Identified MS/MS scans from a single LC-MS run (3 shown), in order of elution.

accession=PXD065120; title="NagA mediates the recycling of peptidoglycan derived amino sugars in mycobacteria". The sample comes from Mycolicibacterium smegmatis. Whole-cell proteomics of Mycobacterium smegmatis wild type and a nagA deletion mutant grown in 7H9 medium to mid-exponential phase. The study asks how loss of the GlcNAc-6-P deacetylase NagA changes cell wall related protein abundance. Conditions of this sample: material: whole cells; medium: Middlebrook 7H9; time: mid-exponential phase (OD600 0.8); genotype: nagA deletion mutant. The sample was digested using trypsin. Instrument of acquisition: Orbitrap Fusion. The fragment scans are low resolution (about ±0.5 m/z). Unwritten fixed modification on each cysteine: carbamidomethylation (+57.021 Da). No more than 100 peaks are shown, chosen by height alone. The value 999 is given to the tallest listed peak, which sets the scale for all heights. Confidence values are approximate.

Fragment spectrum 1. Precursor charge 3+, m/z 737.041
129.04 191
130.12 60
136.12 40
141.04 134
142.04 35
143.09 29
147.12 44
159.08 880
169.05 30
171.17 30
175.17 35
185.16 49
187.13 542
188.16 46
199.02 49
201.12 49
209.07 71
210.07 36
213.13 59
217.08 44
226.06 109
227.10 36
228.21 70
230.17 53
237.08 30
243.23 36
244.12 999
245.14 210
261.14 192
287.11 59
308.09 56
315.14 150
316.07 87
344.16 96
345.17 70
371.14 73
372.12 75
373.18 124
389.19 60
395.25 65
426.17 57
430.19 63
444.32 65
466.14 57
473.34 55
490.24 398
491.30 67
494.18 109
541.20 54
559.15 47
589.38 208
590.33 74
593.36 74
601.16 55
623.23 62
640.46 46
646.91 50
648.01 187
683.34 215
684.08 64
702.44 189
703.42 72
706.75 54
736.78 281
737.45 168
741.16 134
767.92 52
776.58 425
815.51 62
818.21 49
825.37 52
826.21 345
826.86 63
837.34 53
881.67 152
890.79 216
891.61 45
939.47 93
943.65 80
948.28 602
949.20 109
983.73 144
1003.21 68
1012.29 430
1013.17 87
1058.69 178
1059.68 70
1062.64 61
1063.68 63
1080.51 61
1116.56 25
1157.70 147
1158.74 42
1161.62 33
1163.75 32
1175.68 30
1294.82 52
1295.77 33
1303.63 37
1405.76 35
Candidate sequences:
1. DAGADEVADAHVDKIIVTQNK [very high, 99%]
Modifications: none
Share of listed intensity explained: 66%
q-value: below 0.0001
Neutral mass: 2208.101 Da
Interpreted peaks:
- y1-H2O, 129.04
- y1, 147.12
- a2, 159.08
- b2-H2O, 169.05
- b2, 187.13
- b3-H2O, 226.06
- b3, 244.12
- y2, 261.14
- b4, 315.14
- y3, 389.19
- b5, 430.19
- y4, 490.24
- y4 isotope, 491.30
- b6, 559.15
- y5, 589.38
- y5 isotope, 590.33
- y11²⁺, 648.01
- y12²⁺, 683.34
- y6, 702.44
- y6 isotope, 703.42
- y13²⁺, 741.16
- y14²⁺, 776.58
- y7, 815.51
- y15²⁺, 826.21
- y16-H2O²⁺, 881.67
- y16²⁺, 890.79
- y17-NH3²⁺ or y17-H2O²⁺, 939.47
- y8, 943.65
- y17²⁺, 948.28
- y18²⁺, 983.73
- y19²⁺, 1012.29
- y9, 1058.69
- y9 isotope, 1059.68
- y10, 1157.70
- y10 isotope, 1158.74
- y11, 1294.82
- y11 isotope, 1295.77

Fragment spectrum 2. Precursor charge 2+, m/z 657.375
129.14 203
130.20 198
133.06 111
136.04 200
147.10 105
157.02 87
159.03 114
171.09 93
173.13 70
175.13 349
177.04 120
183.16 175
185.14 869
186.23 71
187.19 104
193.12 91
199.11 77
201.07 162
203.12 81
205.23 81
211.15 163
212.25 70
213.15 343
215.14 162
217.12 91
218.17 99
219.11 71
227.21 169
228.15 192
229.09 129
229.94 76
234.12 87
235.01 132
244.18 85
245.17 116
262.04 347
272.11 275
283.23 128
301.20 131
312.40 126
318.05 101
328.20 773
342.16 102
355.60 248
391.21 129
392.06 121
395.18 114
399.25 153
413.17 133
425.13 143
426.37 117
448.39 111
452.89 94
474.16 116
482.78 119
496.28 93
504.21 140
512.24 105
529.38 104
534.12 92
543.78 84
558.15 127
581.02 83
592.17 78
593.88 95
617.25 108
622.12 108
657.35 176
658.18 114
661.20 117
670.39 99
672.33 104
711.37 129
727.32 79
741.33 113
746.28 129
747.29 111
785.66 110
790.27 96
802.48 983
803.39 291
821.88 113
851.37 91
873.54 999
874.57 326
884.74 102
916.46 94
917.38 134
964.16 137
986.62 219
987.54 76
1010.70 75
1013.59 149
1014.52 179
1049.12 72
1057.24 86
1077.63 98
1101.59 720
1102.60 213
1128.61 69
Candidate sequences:
1. LVDIAGQIIESR [very high, 99%]
Modifications: none
Share of listed intensity explained: 43%
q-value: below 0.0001
Neutral mass: 1312.735 Da
Interpreted peaks:
- y1, 175.13
- a2, 185.14
- b2, 213.15
- y2-H2O, 244.18
- y2-NH3, 245.17
- y2, 262.04
- b3, 328.20
- y3, 391.21
- y4, 504.21
- b5, 512.24
- y5, 617.25
- y6-H2O, 727.32
- y7, 802.48
- y7 isotope, 803.39
- y8, 873.54
- y8 isotope, 874.57
- y9, 986.62
- y9 isotope, 987.54
- y10, 1101.59
- y10 isotope, 1102.60

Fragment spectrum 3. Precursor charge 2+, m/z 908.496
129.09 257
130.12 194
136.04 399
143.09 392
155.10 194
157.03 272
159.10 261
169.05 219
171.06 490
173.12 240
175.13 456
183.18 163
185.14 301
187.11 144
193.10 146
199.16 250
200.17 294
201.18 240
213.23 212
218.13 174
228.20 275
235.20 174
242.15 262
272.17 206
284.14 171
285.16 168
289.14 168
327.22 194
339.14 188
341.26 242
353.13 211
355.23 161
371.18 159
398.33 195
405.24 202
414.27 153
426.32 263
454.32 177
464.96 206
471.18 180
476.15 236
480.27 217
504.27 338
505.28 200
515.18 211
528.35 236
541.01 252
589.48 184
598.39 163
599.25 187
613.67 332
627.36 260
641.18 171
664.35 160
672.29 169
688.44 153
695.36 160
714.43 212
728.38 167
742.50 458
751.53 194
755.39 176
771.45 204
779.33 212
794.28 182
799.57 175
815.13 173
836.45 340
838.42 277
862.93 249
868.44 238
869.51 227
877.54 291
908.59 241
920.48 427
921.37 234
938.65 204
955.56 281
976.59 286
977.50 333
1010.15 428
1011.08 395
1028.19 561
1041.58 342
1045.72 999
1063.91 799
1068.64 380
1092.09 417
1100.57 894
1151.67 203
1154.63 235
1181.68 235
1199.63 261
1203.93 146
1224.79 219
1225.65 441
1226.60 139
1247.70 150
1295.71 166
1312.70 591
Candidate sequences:
1. GLAYVLVGEDGTLGGPVAK [very high, 99%]
Modifications: none
Share of listed intensity explained: 24%
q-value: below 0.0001
Neutral mass: 1814.977 Da
Interpreted peaks:
- y1-H2O, 129.09
- imm Y, 136.04
- a2, 143.09
- b2, 171.06
- y2-H2O, 200.17
- y2, 218.13
- b3, 242.15
- b4, 405.24
- y4, 414.27
- y5, 471.18
- b5, 504.27
- y6, 528.35
- b6-H2O, 599.25
- a7, 688.44
- y8, 742.50
- b8-H2O, 755.39
- y9, 799.57
- y12, 1100.57
- y13, 1199.63
- y14-NH3, 1295.71
- y14, 1312.70